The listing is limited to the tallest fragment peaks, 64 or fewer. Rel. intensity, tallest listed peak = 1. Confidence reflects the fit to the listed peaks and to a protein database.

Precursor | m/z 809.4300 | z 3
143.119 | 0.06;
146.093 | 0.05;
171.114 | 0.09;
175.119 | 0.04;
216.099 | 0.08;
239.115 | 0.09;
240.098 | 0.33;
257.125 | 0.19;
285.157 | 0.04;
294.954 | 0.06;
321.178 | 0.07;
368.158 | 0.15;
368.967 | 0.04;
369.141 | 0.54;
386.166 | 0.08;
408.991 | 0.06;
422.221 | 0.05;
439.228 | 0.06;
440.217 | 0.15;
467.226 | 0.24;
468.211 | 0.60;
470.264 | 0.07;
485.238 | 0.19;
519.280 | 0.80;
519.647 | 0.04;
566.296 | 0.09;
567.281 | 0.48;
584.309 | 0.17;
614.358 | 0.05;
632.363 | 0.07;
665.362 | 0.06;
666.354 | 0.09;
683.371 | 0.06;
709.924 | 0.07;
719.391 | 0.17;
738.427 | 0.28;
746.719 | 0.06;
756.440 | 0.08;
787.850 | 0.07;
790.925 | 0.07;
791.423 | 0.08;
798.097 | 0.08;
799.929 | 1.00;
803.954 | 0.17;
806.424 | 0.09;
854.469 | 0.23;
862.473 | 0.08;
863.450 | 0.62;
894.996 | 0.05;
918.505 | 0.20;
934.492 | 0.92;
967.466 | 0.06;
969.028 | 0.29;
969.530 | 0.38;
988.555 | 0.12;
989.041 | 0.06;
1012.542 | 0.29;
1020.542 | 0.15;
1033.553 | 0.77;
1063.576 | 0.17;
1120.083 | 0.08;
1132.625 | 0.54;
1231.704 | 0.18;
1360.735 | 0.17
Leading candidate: QQAALQK(ac)QQEVVVAGSSLPTSSK - fairly confident; else (ac)-QQAALQKQQEVVVAGSSLPTSSK - doubtful
The site of the modification is ambiguous.
PTMs: acetylation on K7
Molecular formula: C103H176N30O37
Calculated mass: 2425.2813 Da
Precursor error: -5.4 ppm
Matched intensity: 54%
Bond coverage: 13 of 22
Neutral mass: 2425.268 Da
Residues whose order the peaks leave open: A3-Q9, S21-K23
Ions assigned (best match):
321.18  y3
422.22  y4
519.28  y5
632.36  y6
719.39  y7
806.42  y8
863.45  y9
934.49  y10
1033.55  y11
1132.63  y12
1231.70  y13
1360.74  y14
257.13  b2
854.47  b16^2
614.36  y6-H2O
799.93  y16-H2O^2
239.12  b2-H2O
240.10  b2-NH3
171.11  internal VA
216.10  internal AGS
368.16  internal QQE-H2O
386.17  internal QQE
485.24  internal QQEV
143.12  immonium K(ac)

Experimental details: The sample under study is from Homo sapiens. Which fragmentation method? HCD.